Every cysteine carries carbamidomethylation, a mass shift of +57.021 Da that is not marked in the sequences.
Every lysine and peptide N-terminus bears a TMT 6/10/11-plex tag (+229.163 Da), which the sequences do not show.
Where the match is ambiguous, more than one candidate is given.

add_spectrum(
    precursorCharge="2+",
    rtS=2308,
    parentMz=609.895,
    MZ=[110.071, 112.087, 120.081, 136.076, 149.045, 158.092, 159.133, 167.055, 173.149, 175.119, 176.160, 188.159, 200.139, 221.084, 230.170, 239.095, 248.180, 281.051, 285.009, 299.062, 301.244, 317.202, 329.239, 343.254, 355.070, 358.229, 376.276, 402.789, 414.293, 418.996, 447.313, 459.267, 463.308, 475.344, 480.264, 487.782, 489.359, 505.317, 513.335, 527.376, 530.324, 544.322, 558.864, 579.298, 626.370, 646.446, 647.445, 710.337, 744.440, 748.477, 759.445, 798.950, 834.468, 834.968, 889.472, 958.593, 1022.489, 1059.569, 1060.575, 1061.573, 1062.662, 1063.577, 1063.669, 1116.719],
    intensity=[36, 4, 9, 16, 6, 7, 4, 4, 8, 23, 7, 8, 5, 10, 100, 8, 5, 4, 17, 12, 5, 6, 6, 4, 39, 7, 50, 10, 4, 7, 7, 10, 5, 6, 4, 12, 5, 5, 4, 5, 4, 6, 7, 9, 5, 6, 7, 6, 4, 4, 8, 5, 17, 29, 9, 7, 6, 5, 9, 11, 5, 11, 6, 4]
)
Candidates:
#1 QLSSVVK (0.90)
PTMs: only the fixed ones
Cleavages seen: 4 of 6
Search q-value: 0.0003
Source protein: sn-1-specific diacylglycerol lipase ABHD11 (Abhd11, Q8K4F5)
Location: 197-203
Species: Mus musculus
Observed mass: 1217.775 Da
Order not shown by the fragments: S3-V5
Assigned peaks: 230.170 (tag ion), 358.229 (b1), 376.276 (y1), 475.344 (y2), 744.440 (b5), 748.477 (y5)

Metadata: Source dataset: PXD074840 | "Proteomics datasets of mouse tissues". The sample analysed here came from Mus musculus. Sample conditions: strain: C57BL/6N; sex: male and female mixed in TMT set. Peptides were produced with trypsin as the protease. Run on Orbitrap Exploris 240, fragmented with HCD.